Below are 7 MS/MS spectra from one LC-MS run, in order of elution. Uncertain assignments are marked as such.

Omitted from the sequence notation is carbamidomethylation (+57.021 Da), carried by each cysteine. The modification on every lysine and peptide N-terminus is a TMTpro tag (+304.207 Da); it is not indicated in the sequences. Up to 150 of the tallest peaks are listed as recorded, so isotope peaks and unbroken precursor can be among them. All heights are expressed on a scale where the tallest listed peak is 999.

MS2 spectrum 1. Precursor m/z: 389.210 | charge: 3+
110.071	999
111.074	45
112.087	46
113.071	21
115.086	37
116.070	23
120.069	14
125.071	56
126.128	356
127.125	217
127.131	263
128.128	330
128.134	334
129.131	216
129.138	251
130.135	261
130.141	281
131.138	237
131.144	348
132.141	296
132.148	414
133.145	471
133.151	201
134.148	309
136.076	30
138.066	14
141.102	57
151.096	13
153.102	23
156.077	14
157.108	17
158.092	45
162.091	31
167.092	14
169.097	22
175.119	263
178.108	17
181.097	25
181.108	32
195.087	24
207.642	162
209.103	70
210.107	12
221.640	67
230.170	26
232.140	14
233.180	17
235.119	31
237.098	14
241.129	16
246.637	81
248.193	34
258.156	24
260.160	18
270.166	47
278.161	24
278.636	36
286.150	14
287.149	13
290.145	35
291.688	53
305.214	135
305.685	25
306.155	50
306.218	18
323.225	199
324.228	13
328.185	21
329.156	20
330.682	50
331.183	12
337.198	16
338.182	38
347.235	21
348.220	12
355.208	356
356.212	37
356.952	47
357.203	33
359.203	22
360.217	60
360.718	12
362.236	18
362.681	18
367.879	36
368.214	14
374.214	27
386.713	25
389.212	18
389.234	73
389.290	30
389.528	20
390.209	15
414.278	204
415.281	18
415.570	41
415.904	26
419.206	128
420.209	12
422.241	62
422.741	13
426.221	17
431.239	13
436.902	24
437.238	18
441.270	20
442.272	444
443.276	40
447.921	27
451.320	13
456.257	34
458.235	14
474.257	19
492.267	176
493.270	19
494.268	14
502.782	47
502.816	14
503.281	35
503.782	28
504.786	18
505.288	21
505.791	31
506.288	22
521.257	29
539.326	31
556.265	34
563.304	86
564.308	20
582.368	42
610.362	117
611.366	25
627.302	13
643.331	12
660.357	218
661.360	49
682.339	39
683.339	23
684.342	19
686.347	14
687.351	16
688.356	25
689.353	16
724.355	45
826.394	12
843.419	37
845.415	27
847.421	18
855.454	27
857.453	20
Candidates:
#1 HPAHPM(+15.99)R - good, 90%
Source protein: Plectin (PLEC, Q15149)
Position in protein: 935-941
Order not fixed by the main ion series: P5-M6
Ion assignments:
Imm-H 110.071
Imm-H isotope 111.074
Imm-R-NH3 112.087
reporter 126.128
reporter 127.125
reporter 127.131
reporter 128.128
reporter 128.134
reporter 129.131
reporter 129.138
reporter 130.135
reporter 130.141
reporter 131.138
reporter 131.144
reporter 132.141
reporter 132.148
reporter 133.145
reporter 133.151
reporter 134.148
internal PA-CO 141.102
y(1)-H2O 157.108
y(1)-NH3 158.092
internal PA 169.097
y(1) 175.119
internal AH-CO 181.108
internal AH 209.103
internal AH isotope 210.107
b(1)++ 221.640
internal HP 235.119
y(4)-CH4SO++ 246.637
y(2)-CH4SO 258.156
b(2)++ 270.166
y(4)++ 278.636
whole tag 305.214
b(3)++ 305.685
internal PAH 306.155
whole tag isotope 306.218
y(6)-CH4SO++ 330.682
y(6)-CH4SO++ isotope 331.183
y(3)-CH4SO 355.208
y(3)-CH4SO isotope 356.212
y(6)++ 362.681
precursor-CH4SO+++ 367.879
precursor-CH4SO+++ isotope 368.214
b(4)++ 374.214
precursor+++ 389.212
a(1) 414.278
a(1) isotope 415.281
y(3) 419.206
y(3) isotope 420.209
b(1) 442.272
b(1) isotope 443.276
y(4)-CH4SO 492.267
y(4)-CH4SO isotope 493.270
b(2) 539.326
y(4) 556.265
y(5)-CH4SO 563.304
y(5)-CH4SO isotope 564.308
a(3) 582.368
b(3) 610.362
b(3) isotope 611.366
y(5) 627.302
y(6)-CH4SO 660.357
y(6)-CH4SO isotope 661.360
y(6) 724.355

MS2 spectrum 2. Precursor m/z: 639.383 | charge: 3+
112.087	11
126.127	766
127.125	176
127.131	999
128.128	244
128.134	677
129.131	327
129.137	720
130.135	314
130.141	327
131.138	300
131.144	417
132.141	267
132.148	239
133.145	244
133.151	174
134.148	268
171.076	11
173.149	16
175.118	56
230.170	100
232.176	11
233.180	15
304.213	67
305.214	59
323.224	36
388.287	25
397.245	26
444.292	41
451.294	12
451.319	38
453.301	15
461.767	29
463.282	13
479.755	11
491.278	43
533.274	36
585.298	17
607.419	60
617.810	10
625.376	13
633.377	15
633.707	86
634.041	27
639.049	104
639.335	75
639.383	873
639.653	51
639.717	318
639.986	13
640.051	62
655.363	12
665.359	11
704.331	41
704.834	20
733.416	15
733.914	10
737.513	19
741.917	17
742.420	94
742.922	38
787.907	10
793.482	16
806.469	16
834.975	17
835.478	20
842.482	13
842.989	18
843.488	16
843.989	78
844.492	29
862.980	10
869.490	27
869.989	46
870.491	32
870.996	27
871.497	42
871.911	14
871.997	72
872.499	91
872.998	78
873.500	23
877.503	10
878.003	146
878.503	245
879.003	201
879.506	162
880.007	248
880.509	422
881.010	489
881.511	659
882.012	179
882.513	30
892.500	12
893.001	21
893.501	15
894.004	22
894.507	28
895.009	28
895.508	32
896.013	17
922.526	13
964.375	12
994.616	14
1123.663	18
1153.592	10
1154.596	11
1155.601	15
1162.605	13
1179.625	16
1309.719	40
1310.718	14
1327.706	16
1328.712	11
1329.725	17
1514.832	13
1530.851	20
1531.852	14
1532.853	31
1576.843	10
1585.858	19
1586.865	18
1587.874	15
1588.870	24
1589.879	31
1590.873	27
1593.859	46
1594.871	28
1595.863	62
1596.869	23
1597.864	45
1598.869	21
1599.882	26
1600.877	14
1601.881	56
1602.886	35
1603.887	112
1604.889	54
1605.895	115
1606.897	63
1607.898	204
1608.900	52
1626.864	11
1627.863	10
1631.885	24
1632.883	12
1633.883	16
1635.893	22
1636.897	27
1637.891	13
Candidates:
#1 KQEEADRK - good, 90%
Source protein: Caldesmon (CALD1, Q05682)
Position in protein: 587-594
Order not fixed by the main ion series: Q2-E3, A5-D6
Ion assignments:
Imm-R-NH3 112.087
reporter 126.127
reporter 127.125
reporter 127.131
reporter 128.128
reporter 128.134
reporter 129.131
reporter 129.137
reporter 130.135
reporter 130.141
reporter 131.138
reporter 131.144
reporter 132.141
reporter 132.148
reporter 133.145
reporter 133.151
reporter 134.148
y(2)++ 304.213
whole tag 305.214
y(4)++ 397.245
y(1) 451.319
y(5)++ 461.767
y(2) 607.419
precursor-H2O+++ 633.377
precursor-NH3+++ 633.707
precursor-NH3+++ isotope 634.041
precursor+++ 639.383
precursor+++ isotope 639.717
precursor+++ 2nd isotope 640.051
b(6)++ 655.363
b(7)++ 733.416
b(7)++ isotope 733.914
b(1) 737.513
y(4) 793.482
y(5) 922.526
b(3) 994.616
b(4) 1123.663
y(7)-NH3 1162.605
y(7) 1179.625
b(6) 1309.719
b(6) isotope 1310.718

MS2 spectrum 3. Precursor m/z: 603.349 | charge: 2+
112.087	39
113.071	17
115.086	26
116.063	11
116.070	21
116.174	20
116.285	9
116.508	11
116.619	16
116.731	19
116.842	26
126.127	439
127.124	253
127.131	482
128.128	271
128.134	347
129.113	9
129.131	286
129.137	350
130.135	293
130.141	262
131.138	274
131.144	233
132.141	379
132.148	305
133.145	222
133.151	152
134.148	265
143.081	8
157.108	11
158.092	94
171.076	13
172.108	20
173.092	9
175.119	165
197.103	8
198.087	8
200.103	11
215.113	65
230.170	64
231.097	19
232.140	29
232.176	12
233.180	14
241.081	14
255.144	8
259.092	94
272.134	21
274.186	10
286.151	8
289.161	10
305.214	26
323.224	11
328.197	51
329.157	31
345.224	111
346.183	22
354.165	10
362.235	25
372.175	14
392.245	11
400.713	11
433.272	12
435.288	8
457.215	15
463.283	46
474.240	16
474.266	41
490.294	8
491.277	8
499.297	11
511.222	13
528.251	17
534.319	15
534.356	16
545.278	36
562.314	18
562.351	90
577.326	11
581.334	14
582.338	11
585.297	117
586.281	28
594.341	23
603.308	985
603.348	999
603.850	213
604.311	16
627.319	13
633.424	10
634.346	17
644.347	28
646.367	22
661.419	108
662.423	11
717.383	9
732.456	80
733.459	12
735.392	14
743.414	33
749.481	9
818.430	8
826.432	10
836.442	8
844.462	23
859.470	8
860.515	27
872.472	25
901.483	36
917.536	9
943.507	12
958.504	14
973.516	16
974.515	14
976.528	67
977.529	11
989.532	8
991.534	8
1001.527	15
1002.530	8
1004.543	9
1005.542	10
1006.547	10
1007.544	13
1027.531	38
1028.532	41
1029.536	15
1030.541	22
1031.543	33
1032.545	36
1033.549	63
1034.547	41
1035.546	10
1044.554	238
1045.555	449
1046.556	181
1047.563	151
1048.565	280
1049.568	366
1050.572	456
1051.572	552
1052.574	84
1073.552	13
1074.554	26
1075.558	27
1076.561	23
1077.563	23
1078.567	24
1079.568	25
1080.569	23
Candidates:
#1 GTVVAQGGGR - firm, 99%
Source protein: Protein unc-45 homolog A (UNC45A, Q9H3U1)
Position in protein: 682-691
Order not fixed by the main ion series: none
Ion assignments:
Imm-R-NH3 112.087
reporter 126.127
reporter 127.124
reporter 127.131
reporter 128.128
reporter 128.134
Imm-R 129.113
reporter 129.131
reporter 129.137
reporter 130.135
reporter 130.141
reporter 131.138
reporter 131.144
reporter 132.141
reporter 132.148
reporter 133.145
reporter 133.151
reporter 134.148
y(1)-H2O 157.108
y(1)-NH3 158.092
y(1) 175.119
y(2)-NH3 215.113
y(2) 232.140
y(3)-NH3 272.134
y(3) 289.161
whole tag 305.214
y(4)-NH3 329.157
y(4) 346.183
b(1) 362.235
a(2) 435.288
y(5)-NH3 457.215
b(2) 463.283
y(5) 474.240
y(6)-NH3 528.251
a(3) 534.356
y(6) 545.278
b(3) 562.351
precursor-H2O++ 594.341
precursor++ 603.348
precursor++ isotope 603.850
y(7)-NH3 627.319
a(4) 633.424
y(7) 644.347
b(4) 661.419
b(4) isotope 662.423
b(5) 732.456
b(5) isotope 733.459
y(8) 743.414
y(9) 844.462
b(6) 860.515
b(7) 917.536

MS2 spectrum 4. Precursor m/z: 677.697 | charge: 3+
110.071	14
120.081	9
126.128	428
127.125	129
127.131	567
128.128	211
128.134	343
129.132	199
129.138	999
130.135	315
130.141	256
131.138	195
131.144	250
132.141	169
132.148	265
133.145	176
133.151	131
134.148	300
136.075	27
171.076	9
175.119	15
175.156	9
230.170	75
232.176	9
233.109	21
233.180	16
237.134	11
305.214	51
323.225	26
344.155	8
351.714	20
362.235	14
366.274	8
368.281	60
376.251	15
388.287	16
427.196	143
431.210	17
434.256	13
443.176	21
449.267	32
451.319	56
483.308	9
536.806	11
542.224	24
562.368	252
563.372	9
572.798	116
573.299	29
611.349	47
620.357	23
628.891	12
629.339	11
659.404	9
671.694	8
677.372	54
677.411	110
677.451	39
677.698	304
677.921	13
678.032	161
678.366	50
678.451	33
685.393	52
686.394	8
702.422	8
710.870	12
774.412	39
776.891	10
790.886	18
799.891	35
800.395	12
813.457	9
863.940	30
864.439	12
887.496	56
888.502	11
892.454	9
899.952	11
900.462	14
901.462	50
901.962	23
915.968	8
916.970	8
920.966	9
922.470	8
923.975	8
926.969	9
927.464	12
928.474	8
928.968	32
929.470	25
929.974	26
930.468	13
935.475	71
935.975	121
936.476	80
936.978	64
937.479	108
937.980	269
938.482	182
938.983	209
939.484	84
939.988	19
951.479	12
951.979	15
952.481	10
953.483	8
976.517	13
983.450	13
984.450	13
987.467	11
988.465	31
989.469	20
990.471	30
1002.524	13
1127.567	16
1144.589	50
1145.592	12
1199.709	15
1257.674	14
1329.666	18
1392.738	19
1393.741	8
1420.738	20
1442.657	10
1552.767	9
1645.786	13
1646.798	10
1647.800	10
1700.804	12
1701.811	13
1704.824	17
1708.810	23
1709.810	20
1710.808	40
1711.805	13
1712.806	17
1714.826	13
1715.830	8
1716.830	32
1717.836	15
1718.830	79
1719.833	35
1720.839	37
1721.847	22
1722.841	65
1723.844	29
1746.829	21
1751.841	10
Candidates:
#1 GSPRPTEDLYCK - firm, 99%
Source protein: Laminin subunit alpha-5 (LAMA5, O15230)
Position in protein: 72-83
Order not fixed by the main ion series: P3-R4, P5-E7
Ion assignments:
reporter 126.128
reporter 127.125
reporter 127.131
reporter 128.128
reporter 128.134
reporter 129.132
reporter 129.138
reporter 130.135
reporter 130.141
reporter 131.138
reporter 131.144
reporter 132.141
reporter 132.148
reporter 133.145
reporter 133.151
reporter 134.148
Imm-Y 136.075
whole tag 305.214
b(4)++ 351.714
b(1) 362.235
internal PTED 443.176
b(2) 449.267
y(1) 451.319
b(8)++ 572.798
b(8)++ isotope 573.299
y(2) 611.349
b(9)++ 629.339
precursor-H2O+++ 671.694
precursor+++ 677.698
precursor+++ isotope 678.032
precursor+++ 2nd isotope 678.366
b(4)-NH3 685.393
b(4)-NH3 isotope 686.394
b(4) 702.422
b(10)++ 710.870
y(3) 774.412
b(11)++ 790.886
y(4) 887.496
y(4) isotope 888.502
y(5) 1002.524
b(8)-NH3 1127.567
b(8) 1144.589
b(8) isotope 1145.592
b(9) 1257.674
y(8) 1329.666
a(10) 1392.738
a(10) isotope 1393.741
b(10) 1420.738

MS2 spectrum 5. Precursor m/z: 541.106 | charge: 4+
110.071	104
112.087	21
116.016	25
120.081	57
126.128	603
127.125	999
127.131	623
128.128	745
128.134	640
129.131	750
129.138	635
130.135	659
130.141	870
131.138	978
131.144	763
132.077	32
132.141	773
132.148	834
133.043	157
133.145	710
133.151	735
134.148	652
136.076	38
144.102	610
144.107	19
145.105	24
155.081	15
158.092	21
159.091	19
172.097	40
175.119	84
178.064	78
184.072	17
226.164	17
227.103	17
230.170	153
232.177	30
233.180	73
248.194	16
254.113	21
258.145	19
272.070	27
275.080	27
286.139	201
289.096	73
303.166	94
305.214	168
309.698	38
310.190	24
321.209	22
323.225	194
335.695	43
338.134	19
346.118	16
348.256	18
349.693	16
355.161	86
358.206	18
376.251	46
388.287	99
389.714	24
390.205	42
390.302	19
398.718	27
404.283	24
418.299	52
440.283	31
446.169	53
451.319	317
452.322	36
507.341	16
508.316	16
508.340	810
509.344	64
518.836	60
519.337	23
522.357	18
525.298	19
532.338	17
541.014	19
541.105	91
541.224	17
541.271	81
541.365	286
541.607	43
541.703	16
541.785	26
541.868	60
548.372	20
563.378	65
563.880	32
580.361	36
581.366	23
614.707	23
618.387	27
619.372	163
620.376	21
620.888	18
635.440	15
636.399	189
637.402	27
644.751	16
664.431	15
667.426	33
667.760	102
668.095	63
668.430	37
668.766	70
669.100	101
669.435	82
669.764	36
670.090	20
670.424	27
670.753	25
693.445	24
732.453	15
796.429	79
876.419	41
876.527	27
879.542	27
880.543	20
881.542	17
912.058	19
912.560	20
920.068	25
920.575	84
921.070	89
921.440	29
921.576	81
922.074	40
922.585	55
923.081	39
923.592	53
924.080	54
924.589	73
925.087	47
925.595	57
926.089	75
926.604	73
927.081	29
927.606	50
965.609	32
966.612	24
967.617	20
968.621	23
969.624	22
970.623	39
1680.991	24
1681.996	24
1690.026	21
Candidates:
#1 ALKDKIEK - fair, 75%
#2 AIKDKIEK - speculative, 15%
Ion assignments (first sequence):
reporter 126.128
reporter 127.125
reporter 127.131
reporter 128.128
reporter 128.134
reporter 129.131
reporter 129.138
reporter 130.135
reporter 130.141
reporter 131.138
reporter 131.144
reporter 132.141
reporter 132.148
reporter 133.145
reporter 133.151
reporter 134.148
y(1)++ 226.164
whole tag 305.214
a(1) 348.256
b(1) 376.251
y(1) 451.319
y(1) isotope 452.322
b(4)++ 518.836
b(4)++ isotope 519.337
precursor++++ 541.105
y(4)++ 563.378
y(4)++ isotope 563.880
y(2) 580.361
y(2) isotope 581.366
y(5)++ 620.888
y(3) 693.445

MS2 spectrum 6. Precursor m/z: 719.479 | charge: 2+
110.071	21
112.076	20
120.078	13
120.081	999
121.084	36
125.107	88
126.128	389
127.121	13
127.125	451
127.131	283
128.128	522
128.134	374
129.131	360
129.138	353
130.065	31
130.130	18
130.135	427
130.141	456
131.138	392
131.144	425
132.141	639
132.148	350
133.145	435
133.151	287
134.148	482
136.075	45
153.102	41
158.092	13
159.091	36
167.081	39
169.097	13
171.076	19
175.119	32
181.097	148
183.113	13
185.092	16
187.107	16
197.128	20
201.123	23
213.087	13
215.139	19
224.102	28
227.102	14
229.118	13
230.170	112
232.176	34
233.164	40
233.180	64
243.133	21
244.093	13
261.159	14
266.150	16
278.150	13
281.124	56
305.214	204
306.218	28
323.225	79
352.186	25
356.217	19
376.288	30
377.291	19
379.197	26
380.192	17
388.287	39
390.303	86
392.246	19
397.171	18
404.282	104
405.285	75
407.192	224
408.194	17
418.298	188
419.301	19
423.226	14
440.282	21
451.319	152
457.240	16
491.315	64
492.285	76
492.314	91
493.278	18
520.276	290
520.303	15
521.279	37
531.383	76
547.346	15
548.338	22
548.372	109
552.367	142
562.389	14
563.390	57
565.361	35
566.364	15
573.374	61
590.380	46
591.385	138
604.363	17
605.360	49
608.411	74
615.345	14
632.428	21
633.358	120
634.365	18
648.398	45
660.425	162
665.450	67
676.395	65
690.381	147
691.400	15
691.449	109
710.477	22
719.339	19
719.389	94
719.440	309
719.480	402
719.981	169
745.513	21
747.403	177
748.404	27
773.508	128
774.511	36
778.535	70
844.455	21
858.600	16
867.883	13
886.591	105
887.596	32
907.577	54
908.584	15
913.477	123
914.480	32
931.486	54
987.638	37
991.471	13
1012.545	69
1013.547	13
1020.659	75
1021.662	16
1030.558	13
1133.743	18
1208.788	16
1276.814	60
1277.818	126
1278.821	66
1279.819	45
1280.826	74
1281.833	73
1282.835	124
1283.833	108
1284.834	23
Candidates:
#1 LLELLTK - tentative, 50%
#2 ILEIITK - tentative, 50%
Ion assignments (first sequence):
reporter 126.128
reporter 127.121
reporter 127.125
reporter 127.131
reporter 128.128
reporter 128.134
reporter 129.131
reporter 129.138
reporter 130.130
reporter 130.135
reporter 130.141
reporter 131.138
reporter 131.144
reporter 132.141
reporter 132.148
reporter 133.145
reporter 133.151
reporter 134.148
whole tag 305.214
whole tag isotope 306.218
internal LEL 356.217
a(1) 390.303
b(1) 418.298
b(1) isotope 419.301
y(1) 451.319
b(2) 531.383
y(2) 552.367
a(3) 632.428
b(3) 660.425
y(3) 665.450
precursor-H2O++ 710.477
precursor++ 719.480
precursor++ isotope 719.981
a(4) 745.513
b(4) 773.508
b(4) isotope 774.511
y(4) 778.535
a(5) 858.600
b(5) 886.591
b(5) isotope 887.596
y(5) 907.577
y(5) isotope 908.584
b(6) 987.638
y(6) 1020.659
y(6) isotope 1021.662

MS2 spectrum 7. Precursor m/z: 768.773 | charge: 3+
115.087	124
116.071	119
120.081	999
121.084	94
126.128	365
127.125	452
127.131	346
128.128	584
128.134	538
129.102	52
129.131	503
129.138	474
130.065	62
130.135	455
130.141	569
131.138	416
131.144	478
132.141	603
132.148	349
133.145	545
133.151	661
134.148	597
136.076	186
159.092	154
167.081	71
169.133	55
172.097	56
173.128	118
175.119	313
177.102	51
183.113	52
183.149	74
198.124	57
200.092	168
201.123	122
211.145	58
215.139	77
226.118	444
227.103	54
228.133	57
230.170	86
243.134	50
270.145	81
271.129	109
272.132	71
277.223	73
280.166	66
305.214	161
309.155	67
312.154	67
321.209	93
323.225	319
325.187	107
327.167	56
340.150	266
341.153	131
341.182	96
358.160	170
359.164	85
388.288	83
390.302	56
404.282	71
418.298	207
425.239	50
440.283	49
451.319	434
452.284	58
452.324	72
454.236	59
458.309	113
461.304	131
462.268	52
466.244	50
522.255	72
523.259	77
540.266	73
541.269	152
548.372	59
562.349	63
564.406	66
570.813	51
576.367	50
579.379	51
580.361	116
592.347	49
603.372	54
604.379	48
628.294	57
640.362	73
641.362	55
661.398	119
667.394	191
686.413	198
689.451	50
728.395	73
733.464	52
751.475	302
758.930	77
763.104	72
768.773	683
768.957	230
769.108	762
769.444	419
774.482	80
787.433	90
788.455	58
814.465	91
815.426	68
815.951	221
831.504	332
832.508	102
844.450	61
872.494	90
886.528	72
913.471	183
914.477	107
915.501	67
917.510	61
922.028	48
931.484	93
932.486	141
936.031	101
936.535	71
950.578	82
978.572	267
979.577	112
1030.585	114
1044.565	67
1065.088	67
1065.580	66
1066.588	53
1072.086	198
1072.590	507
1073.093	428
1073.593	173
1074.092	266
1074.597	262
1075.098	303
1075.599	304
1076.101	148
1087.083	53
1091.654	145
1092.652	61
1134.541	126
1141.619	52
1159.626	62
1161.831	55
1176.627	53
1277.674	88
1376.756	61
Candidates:
#1 ELLSRLEELENLVSSLR - good, 90%
Source protein: Tenascin (TNC, P24821)
Position in protein: 121-137
Order not fixed by the main ion series: L2-R5, L6-E7, S14-L16
Ion assignments:
reporter 126.128
reporter 127.125
reporter 127.131
reporter 128.128
reporter 128.134
reporter 129.131
reporter 129.138
reporter 130.135
reporter 130.141
reporter 131.138
reporter 131.144
reporter 132.141
reporter 132.148
reporter 133.145
reporter 133.151
reporter 134.148
y(1) 175.119
whole tag 305.214
b(5)++ 452.284
y(4) 462.268
b(10)++ 758.930
precursor-NH3+++ 763.104
precursor+++ 768.773
precursor+++ isotope 769.108
precursor+++ 2nd isotope 769.444
y(7) 788.455
b(11)++ 815.951
b(12)++ 872.494
b(5)-NH3 886.528
y(8) 917.510
b(13)++ 922.028
y(16)++ 936.031
y(16)++ isotope 936.535
y(9) 1030.585
y(10)-H2O 1141.619
y(10) 1159.626

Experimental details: Sample organism: Homo sapiens. Enzyme: trypsin. How were the spectra acquired? On Orbitrap Exploris 480, using HCD.